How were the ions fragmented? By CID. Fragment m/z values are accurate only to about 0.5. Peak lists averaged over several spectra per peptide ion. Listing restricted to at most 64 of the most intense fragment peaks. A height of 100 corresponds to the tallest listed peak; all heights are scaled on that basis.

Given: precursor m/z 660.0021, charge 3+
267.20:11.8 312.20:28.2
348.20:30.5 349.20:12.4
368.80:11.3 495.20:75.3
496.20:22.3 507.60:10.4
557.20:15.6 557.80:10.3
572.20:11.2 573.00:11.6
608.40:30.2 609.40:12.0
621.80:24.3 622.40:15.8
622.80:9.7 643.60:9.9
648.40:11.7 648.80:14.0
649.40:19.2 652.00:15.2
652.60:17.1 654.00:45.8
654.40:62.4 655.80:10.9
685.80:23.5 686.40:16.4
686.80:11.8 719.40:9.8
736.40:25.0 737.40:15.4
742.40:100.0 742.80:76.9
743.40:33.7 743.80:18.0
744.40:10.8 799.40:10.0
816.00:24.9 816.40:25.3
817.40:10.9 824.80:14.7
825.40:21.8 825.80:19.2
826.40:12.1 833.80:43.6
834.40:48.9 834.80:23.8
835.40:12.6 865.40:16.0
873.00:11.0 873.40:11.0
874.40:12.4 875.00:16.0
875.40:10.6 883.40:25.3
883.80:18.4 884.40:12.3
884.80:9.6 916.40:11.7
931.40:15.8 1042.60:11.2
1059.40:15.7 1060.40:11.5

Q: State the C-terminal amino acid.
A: Lysine, written K.

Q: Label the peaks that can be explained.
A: y3 at 348.20; y4 at 495.20; y5 at 608.40; y6 at 736.40; y7 at 865.40; y14++ at 833.80; y15++ at 883.40; b3 at 312.20; b7 at 799.40; b9 at 1042.60; b10++ at 557.20; b11++ at 621.80; b12++ at 685.80; b13++ at 742.40; b14++ at 816.40; b15++ at 873.00; b16++ at 916.40; y6-NH3 at 719.40; prec-H2O+++ at 654.00; y4 13C at 496.20; y5 13C at 609.40; y6 13C at 737.40

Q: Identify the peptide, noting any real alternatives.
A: LVVPFNEENAEQIFNSK (0.99)

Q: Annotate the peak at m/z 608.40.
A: m/z 608.40 represents y5, namely the last 5 residues (IFNSK), charge 1+.

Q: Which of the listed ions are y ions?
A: y3, y4, y5, y6, y7, y14 and y15.

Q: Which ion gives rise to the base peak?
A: Peak at m/z 742.40, assigned b13++: the first 13 residues (LVVPFNEENAEQI), charge 2+.

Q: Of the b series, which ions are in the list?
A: b3, b7, b9, b10, b11, b12, b13, b14, b15 and b16.